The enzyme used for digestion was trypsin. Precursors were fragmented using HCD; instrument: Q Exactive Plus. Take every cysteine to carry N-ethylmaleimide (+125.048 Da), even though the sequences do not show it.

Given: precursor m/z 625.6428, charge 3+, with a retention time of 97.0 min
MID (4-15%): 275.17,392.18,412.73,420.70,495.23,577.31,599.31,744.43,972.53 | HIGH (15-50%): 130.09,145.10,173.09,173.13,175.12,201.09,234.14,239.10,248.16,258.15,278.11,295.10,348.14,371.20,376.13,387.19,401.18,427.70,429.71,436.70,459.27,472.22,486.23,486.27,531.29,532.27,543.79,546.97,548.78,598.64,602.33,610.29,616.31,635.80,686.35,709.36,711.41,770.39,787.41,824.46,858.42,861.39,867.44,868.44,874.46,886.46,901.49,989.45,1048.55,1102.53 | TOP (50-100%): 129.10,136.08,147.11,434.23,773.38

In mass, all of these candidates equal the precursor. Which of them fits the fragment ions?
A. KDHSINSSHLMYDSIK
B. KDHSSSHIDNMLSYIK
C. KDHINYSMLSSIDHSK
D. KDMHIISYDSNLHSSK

The answer is C. The b and y ions that match come to 1 for A, 2 for B, 13 for C and 2 for D.

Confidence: almost certain, 99%
Matched peaks: 129.10 = y1-H2O, 130.09 = y1-NH3, 136.08 = immonium Y, 147.11 = y1, 234.14 = y2, 371.20 = y3, 387.19 = y7++, 420.70 = b7-H2O++, 429.71 = b7++, 486.23 = y4, 495.23 = b8++, 599.31 = y5, 686.35 = y6, 773.38 = y7, 868.44 = y8-H2O, 886.46 = y8, 989.45 = b8, 1102.53 = b9